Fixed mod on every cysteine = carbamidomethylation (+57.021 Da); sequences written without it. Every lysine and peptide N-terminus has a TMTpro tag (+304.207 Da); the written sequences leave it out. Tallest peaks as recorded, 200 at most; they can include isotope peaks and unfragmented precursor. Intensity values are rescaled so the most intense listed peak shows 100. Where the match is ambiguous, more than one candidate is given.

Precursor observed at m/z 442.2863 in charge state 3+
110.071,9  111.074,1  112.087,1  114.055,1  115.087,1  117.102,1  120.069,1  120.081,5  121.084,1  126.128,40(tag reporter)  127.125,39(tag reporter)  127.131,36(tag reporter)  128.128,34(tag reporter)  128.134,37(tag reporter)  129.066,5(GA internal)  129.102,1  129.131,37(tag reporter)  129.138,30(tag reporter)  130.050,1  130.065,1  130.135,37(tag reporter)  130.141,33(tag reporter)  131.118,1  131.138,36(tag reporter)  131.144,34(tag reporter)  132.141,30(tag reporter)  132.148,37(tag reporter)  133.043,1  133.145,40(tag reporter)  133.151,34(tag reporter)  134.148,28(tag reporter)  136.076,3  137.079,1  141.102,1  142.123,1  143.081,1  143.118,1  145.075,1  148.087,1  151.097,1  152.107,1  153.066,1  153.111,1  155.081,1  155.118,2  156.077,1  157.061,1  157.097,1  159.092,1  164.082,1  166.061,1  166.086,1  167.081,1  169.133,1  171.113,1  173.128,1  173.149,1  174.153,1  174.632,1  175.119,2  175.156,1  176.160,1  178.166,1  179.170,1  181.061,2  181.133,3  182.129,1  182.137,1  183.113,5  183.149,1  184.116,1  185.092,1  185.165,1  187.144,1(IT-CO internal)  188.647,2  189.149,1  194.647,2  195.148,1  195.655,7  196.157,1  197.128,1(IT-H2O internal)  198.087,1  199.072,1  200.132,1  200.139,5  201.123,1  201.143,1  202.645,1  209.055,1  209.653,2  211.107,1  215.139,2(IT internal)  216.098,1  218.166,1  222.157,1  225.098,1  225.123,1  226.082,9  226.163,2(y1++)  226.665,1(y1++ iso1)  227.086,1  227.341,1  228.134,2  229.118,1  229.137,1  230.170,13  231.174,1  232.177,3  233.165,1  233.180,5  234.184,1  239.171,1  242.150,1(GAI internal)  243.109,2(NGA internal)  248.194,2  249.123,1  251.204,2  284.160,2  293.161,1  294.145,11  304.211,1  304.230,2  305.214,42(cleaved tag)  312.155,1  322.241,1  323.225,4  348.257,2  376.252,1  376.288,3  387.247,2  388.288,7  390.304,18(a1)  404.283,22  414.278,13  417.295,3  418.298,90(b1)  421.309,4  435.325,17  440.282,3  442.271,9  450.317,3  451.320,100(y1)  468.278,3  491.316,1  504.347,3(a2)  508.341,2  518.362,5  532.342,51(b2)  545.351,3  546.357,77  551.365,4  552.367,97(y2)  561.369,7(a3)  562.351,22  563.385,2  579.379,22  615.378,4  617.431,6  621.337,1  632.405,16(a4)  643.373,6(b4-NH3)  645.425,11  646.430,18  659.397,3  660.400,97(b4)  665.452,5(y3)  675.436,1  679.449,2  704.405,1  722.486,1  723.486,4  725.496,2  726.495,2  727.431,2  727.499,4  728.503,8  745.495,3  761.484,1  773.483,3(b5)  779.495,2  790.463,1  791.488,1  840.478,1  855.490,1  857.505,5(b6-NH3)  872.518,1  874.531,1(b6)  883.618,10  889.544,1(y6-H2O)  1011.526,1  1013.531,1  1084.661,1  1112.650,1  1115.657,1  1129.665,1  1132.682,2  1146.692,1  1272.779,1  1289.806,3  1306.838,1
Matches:
#1 INGAITK (95%)
Formula: C47[13C]14H107N11[15N]4O16 | Calculated monoisotopic mass: 1323.8371 Da | Mass error: -0.0 ppm | Cleavages seen: 5 of 6 | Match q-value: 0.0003 | Source protein: alpha-N-acetylgalactosaminide alpha-2,6-sialyltransferase (St6galnac2, A0A8I6A9Z9) | Protein's organism: Rattus norvegicus | Neutral mass: 1323.837 Da

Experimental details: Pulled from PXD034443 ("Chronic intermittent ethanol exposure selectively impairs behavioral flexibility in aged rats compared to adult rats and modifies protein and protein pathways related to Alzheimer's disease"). Source organism: Rattus norvegicus. Cleaved with trypsin. The peptides were measured on Q Exactive HF.